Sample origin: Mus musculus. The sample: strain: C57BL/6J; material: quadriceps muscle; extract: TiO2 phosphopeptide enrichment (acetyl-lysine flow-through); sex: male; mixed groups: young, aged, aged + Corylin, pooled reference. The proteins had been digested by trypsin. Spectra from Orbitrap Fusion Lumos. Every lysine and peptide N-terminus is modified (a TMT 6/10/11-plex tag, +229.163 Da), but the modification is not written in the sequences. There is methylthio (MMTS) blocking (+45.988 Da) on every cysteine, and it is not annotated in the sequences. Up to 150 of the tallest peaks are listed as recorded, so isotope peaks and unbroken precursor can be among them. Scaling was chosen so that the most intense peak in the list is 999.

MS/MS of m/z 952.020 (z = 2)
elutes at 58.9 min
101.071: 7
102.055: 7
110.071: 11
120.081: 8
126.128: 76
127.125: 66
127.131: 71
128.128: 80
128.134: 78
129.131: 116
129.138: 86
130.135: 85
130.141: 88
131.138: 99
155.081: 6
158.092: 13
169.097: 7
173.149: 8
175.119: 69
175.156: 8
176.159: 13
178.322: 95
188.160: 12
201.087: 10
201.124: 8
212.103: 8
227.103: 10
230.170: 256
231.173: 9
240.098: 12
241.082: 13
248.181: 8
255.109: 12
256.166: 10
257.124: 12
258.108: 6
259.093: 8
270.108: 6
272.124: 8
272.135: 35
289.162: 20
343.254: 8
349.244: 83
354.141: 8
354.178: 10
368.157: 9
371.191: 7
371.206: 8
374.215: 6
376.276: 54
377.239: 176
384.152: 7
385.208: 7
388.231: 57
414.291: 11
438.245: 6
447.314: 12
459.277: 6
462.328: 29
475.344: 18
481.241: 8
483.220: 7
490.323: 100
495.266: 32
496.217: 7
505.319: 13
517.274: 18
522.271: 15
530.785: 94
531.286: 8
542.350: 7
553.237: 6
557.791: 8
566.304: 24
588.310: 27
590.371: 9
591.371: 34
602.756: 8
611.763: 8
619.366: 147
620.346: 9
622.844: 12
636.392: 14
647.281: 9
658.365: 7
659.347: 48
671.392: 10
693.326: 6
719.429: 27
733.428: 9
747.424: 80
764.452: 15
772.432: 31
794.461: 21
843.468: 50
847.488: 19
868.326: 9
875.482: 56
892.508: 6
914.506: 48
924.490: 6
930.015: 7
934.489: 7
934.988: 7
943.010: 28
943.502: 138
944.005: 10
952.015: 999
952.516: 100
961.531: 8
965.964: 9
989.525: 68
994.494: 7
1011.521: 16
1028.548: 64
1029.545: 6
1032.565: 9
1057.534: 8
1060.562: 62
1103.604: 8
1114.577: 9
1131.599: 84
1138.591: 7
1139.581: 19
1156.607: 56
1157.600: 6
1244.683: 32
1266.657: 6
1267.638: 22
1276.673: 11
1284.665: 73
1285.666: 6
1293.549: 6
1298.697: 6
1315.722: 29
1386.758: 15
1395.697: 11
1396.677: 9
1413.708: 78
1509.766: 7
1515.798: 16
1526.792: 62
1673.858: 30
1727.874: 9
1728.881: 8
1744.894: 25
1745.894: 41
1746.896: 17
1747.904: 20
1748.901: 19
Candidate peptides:
  FLEQQNAALAAEVNR	0.99
PTMs: only the fixed ones
Chemical formula: C80[13C]4H136N23[15N]O26
Theoretical neutral mass: 1902.0162 Da
Intensity explained: 81%
Cleavages seen: 14 of 14
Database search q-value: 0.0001
Protein: Desmin (Des, P31001)
Residues: 127-141
Species: Mus musculus
Residues whose order the peaks leave open: none
Interpreted peaks:
mz,ion
101.071,immonium Q
102.055,immonium E
120.081,immonium F
126.128,reporter ion
127.125,reporter ion
127.131,reporter ion
128.128,reporter ion
128.134,reporter ion
129.131,reporter ion
129.138,reporter ion
130.135,reporter ion
130.141,reporter ion
131.138,reporter ion
158.092,y1-NH3
175.119,y1
201.087,internal-AE
230.170,tag ion
231.173,tag ion iso1
240.098,internal-EQ-H2O
256.166,internal-AAL
257.124,internal-QQ
258.108,internal-EQ
272.124,internal-AAE
272.135,y2-NH3
289.162,y2
349.244,a1
371.191,internal-LEQ
371.206,y3-NH3
377.239,b1
385.208,internal-LAAE
388.231,y3
462.328,a2
490.323,b2
517.274,y4
588.310,y5
591.371,a3
619.366,b3
659.347,y6
719.429,a4
747.424,b4
772.432,y7
843.468,y8
847.488,a5
875.482,b5
914.506,y9
943.010,precursor-H2O++
943.502,precursor-NH3++
944.005,precursor-NH3++ iso1
952.015,precursor++
952.516,precursor++ iso1
961.531,a6
989.525,b6
1011.521,y10-NH3
1028.548,y10
1029.545,y10 iso1
1032.565,a7
1060.562,b7
1103.604,a8
1114.577,b8-NH3
1131.599,b8
1138.591,y11-H2O
1139.581,y11-NH3
1156.607,y11
1244.683,b9
1266.657,y12-H2O
1267.638,y12-NH3
1284.665,y12
1285.666,y12 iso1
1298.697,b10-NH3
1315.722,b10
1386.758,b11
1395.697,y13-H2O
1396.677,y13-NH3
1413.708,y13
1509.766,y14-NH3
1515.798,b12
1526.792,y14